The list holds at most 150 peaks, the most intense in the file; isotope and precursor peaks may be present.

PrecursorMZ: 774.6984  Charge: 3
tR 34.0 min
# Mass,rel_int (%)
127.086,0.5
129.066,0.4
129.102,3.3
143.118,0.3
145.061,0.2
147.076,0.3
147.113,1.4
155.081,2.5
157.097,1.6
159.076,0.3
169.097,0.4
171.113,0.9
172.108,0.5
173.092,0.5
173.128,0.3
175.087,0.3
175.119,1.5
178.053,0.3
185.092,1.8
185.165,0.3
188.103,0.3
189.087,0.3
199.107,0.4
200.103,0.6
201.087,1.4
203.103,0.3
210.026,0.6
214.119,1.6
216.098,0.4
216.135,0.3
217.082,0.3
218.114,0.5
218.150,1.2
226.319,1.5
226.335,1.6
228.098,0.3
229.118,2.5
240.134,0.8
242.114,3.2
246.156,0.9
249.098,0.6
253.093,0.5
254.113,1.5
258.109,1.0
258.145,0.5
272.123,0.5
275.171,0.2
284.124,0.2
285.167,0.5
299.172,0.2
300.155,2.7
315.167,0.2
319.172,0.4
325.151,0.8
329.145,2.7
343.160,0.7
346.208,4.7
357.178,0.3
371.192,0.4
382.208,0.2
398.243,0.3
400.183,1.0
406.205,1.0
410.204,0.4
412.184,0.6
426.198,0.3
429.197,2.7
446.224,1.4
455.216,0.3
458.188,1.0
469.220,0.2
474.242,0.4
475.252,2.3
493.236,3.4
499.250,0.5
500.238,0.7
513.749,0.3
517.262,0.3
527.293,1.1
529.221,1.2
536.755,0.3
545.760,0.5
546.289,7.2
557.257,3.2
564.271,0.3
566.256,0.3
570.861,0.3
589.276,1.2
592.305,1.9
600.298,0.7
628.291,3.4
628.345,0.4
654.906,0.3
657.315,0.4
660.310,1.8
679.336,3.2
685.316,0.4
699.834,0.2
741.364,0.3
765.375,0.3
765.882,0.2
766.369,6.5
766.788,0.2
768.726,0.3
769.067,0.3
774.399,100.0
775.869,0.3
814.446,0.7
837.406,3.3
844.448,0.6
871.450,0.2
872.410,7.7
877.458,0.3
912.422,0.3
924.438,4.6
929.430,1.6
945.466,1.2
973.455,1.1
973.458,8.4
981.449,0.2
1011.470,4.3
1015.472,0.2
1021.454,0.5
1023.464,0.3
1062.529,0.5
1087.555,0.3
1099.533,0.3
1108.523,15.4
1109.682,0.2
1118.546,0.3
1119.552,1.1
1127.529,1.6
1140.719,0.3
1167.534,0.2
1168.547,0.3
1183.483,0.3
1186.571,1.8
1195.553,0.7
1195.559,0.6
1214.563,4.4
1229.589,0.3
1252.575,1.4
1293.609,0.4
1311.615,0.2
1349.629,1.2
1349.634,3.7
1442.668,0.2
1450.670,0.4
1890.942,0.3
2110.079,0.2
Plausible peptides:
1) QRLETEDTPGSPSSASSVSSGSR: 99%
PTMs: none | Monoisotopic mass: 2321.0731 Da | Precursor error: +0.1 ppm | Share of listed intensity explained: 35% | Neutral mass: 2321.073 Da | Order taken from the database: Q1-R2, L3-E4, E6-D7, G21-S22
Marked peaks: y1 +R 175.12, y3 +GS 319.17, y4 +S 406.21, y5 +S 493.24, y6 +V 592.31, y7 +S 679.34, y8 +S 766.37, y9 +A 837.41, y10 +S 924.44, y11 +S 1011.47, y12 +P 1108.52, y13 +S 1195.55, y14 +G 1252.58, y15 +P 1349.63, y16 +T 1450.67, b2 +QR 285.17, b4 +LE 527.29, b5 +T 628.35, b7 +ED 872.41, b8 +T 973.46, b10 +PG 1127.53, b10^2 564.27, b11 +S 1214.56, b12 +P 1311.62, b13^2 +S 699.83, y9-H2O^2 410.20, y12-H2O^2 545.76, y13-H2O^2 589.28, b12-H2O 1293.61, a8 945.47, a10 1099.53, a11 1186.57, internal PG-CO 127.09, internal GS 145.06, internal PG 155.08, internal SP-CO 157.10, internal SA 159.08, internal TP-CO 171.11, internal SP 185.09, internal DT-CO 189.09, internal TP 199.11, internal DT 217.08, internal PGS 242.11, internal SPS-H2O 254.11, internal SPS 272.12, internal GSPS 329.15, internal TPGS 343.16, internal PGSPS 426.20

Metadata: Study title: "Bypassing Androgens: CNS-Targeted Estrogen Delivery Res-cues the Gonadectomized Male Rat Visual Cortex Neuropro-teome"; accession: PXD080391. This sample is of Rattus norvegicus origin. Sample conditions: strain: Brown Norway; material: visual cortex; treatment: orchiectomy. The protein sample was treated with trypsin for digestion. The measurements were made on Orbitrap Exploris 480.